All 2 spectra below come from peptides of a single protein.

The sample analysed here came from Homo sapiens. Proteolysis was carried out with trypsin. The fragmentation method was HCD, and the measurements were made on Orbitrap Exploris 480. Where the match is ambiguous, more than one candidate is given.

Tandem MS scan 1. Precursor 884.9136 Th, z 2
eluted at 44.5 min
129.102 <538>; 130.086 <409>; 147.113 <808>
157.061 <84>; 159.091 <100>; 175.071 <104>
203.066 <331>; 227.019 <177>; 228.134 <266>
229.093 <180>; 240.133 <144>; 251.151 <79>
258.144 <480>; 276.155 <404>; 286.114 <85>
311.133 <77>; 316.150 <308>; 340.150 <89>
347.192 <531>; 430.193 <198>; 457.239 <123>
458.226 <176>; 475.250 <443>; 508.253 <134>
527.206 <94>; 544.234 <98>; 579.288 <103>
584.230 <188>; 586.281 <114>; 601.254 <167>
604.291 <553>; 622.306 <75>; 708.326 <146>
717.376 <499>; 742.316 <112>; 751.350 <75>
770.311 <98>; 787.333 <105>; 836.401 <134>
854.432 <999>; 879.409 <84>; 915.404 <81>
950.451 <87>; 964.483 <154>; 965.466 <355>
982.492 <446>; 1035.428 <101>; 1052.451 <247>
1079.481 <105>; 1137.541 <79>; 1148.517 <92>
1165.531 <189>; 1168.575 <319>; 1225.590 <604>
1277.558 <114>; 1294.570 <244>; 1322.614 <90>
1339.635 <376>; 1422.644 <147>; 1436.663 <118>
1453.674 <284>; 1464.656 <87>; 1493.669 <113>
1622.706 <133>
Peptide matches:
- SDINNGWQHLEQAEK, probability 0.99
Peak annotations:
y7: 854.432
y1: 147.113
y10: 1225.590
y5: 604.291
y1-H2O: 129.102
y3: 347.192
y6: 717.376
y2-H2O: 258.144
y8: 982.492
y4: 475.250
y1-NH3: 130.086
y2: 276.155
y11: 1339.635
y8-NH3: 965.466
b2: 203.066
y9: 1168.575
b3: 316.150
y12: 1453.674
internal IN: 228.134
b9: 1052.451
b11: 1294.570
b4: 430.193
b10: 1165.531
b6-NH3: 584.230
internal NN: 229.093
y4-NH3: 458.226
b6: 601.254
y8-H2O: 964.483
b12: 1422.644
internal QHLE: 508.253
b14: 1622.706
y4-H2O: 457.239
y12-NH3: 1436.663
b11-NH3: 1277.558
y5-H2O: 586.281
b13: 1493.669
b7: 787.333
a2: 175.071
b9-NH3: 1035.428
immonium W: 159.091
b7-NH3: 770.311
b5: 544.234
b5-NH3: 527.206
b10-NH3: 1148.517
y11-NH3: 1322.614
internal NNG: 286.114
a10: 1137.541
internal HL: 251.151

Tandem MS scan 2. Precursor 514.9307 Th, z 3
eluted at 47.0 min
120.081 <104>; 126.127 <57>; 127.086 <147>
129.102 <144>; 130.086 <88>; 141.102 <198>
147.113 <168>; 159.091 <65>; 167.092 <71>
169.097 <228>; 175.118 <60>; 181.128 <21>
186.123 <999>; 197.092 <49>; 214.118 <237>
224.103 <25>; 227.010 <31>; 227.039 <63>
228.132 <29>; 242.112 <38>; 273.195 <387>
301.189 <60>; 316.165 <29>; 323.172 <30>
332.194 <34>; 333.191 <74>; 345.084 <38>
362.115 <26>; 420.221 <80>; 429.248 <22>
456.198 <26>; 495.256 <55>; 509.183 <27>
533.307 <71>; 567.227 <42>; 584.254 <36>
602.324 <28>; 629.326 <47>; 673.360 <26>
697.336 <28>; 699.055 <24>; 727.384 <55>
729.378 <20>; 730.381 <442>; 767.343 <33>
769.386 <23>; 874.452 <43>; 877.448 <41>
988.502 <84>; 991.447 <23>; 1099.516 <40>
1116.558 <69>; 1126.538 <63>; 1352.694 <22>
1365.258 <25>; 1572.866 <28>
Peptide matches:
- NVNVQNFH[Carbamidomethyl]ISWK, probability 0.90
Peak annotations:
a2: 186.123
b2: 214.118
y1: 147.113
y1-H2O: 129.102
immonium F: 120.081
y1-NH3: 130.086
y7: 988.502
y3: 420.221
y2: 333.191
y4: 533.307
y8: 1116.558
immonium W: 159.091
y5: 727.384
b2-NH3: 197.092
y6: 874.452
y8-NH3: 1099.516
internal QNFH[Carbamidomethyl]: 584.254
internal VQ: 228.132
y2-NH3: 316.165
internal NFH[Carbamidomethyl]: 456.198

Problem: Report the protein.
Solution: Alpha-actinin-4 (ACTN4, O43707).

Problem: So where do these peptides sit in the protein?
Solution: NVNVQNFHISWK (182-193), SDINNGWQHLEQAEK (381-395).

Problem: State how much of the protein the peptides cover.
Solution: covered=27; length=911 residues; coverage=3%